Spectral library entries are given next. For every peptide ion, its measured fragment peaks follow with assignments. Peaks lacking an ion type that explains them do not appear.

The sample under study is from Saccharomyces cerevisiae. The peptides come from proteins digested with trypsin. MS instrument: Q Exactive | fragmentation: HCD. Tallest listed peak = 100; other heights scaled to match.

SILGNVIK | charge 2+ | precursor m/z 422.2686
[643.411, 32] y6
[530.328, 11] y5
[384.223, 9] internal-LGNV
[285.154, 5] internal-LGN
[271.139, 5] internal-GNV
[260.196, 6] y2
[201.123, 19] b2
[173.128, 100] a2
[147.112, 5] y1
[130.086, 3] y1-NH3
[129.102, 3] y1-H2O
[87.056, 4] imm. N
[86.097, 47] imm. L/I
[72.081, 11] imm. V
[60.045, 3] a1
Assignment confidence: probable, 95%

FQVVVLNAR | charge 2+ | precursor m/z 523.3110
[770.486, 61] y7
[671.417, 37] y6
[572.352, 14] y5
[473.282, 8] y4
[276.133, 44] b2
[120.081, 100] imm. F
[86.097, 23] imm. L/I
Assignment confidence: secure, 99%

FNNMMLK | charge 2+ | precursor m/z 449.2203
[750.361, 9] y6
[733.334, 3] y6-NH3
[636.319, 9] y5
[522.277, 2] y4
[391.237, 4] y3
[377.130, 2] internal-NMM
[360.135, 4] internal-NNM
[262.118, 4] b2
[260.196, 7] y2
[246.091, 2] internal-NM
[245.092, 5] b2-NH3
[229.092, 3] internal-NN
[147.113, 15] y1
[130.086, 9] y1-NH3
[129.102, 11] y1-H2O
[120.081, 100] imm. F
[104.053, 3] imm. M
[86.097, 29] imm. L/I
[84.081, 10] imm. K-NH3
Assignment confidence: secure, 99%